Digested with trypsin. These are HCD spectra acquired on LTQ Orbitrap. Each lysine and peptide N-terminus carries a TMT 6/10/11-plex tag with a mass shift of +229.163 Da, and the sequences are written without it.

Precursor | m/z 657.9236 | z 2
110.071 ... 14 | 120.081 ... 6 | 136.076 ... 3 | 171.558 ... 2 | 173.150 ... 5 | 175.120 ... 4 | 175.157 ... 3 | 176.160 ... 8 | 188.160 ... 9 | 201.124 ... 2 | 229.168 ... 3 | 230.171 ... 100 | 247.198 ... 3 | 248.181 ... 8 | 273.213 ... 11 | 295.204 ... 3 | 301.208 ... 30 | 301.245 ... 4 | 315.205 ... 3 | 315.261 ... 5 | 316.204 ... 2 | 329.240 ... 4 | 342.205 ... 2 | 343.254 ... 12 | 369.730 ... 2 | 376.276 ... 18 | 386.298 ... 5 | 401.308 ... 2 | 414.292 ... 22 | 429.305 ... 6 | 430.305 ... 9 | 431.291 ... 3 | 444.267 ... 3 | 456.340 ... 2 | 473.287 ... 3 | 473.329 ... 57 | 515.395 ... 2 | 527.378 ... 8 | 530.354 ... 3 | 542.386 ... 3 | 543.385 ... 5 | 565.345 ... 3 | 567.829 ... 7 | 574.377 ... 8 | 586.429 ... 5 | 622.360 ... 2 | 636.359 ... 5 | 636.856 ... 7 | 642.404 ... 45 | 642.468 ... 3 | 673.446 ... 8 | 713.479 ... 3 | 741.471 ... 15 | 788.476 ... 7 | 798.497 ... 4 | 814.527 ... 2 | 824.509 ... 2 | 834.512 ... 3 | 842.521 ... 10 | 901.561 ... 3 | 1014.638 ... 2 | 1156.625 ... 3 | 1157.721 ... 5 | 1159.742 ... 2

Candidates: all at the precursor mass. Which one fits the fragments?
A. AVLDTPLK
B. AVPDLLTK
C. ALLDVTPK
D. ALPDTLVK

Candidate C. Compare the matched b and y ions: 3 for A, 3 for B, 13 for C and 5 for D.

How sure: 99%
Fragment ions:
* 201.124 = int(VT)
* 230.171 = cleaved tag
* 273.213 = a_1
* 301.208 = b_1
* 342.205 = int(LLD)
* 376.276 = y_1
* 386.298 = a_2
* 414.292 = b_2
* 473.329 = y_2
* 527.378 = b_3
* 574.377 = y_3
* 642.404 = b_4
* 673.446 = y_4
* 713.479 = a_5
* 741.471 = b_5
* 788.476 = y_5
* 814.527 = a_6
* 824.509 = b_6-H2O
* 842.521 = b_6
* 901.561 = y_6
* 1014.638 = y_7